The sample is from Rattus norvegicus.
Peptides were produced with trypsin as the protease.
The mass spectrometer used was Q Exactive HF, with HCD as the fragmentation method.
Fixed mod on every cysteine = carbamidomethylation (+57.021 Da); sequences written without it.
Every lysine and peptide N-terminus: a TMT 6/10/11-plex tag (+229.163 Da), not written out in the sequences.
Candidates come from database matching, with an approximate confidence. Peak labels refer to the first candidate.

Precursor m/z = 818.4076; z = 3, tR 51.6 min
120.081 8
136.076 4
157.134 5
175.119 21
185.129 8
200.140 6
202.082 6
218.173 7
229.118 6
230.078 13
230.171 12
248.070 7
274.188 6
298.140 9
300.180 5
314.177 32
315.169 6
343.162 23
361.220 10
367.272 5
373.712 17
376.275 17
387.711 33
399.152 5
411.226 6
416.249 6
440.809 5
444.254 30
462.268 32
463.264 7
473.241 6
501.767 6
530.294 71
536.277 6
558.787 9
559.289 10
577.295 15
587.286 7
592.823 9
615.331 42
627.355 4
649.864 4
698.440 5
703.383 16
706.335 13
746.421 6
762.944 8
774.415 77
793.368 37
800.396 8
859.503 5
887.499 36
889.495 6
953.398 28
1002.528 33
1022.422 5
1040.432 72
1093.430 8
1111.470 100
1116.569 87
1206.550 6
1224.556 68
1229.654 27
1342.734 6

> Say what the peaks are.
| m/z | ion |
|---|---|
| 120.081 | imm(F) |
| 157.134 | internal-IA-CO |
| 175.119 | y1 |
| 185.129 | internal-IA |
| 202.082 | internal-DN-CO |
| 229.118 | internal-ID |
| 230.078 | internal-DN |
| 230.171 | cleaved tag |
| 248.070 | internal-SC |
| 274.188 | y2 |
| 343.162 | internal-IDN |
| 361.220 | y3 |
| 416.249 | b1 |
| 444.254 | y4-H2O |
| 462.268 | y4 |
| 473.241 | internal-PFID |
| 530.294 | b2 |
| 559.289 | y5-H2O |
| 577.295 | y5 |
| 587.286 | internal-PFIDN |
| 706.335 | y6 |
| 746.421 | a4 |
| 774.415 | b4 |
| 793.368 | y7 |
| 859.503 | a5 |
| 887.499 | b5 |
| 953.398 | y8 |
| 1002.528 | b6 |
| 1022.422 | y9-H2O |
| 1040.432 | y9 |
| 1111.470 | y10 |
| 1116.569 | b7 |
| 1206.550 | y11-H2O |
| 1224.556 | y11 |
| 1229.654 | b8 |
| 1342.734 | b9 |

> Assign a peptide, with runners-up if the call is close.
WNPFIDNIIASCSEDTSVR
Certainty: 0.99
Lower-ranked matches: none found

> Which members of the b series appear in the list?
b1, b2, b4, b5, b6, b7, b8 and b9.

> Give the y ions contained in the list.
y1, y2, y3, y4, y5, y6, y7, y8, y9, y10 and y11.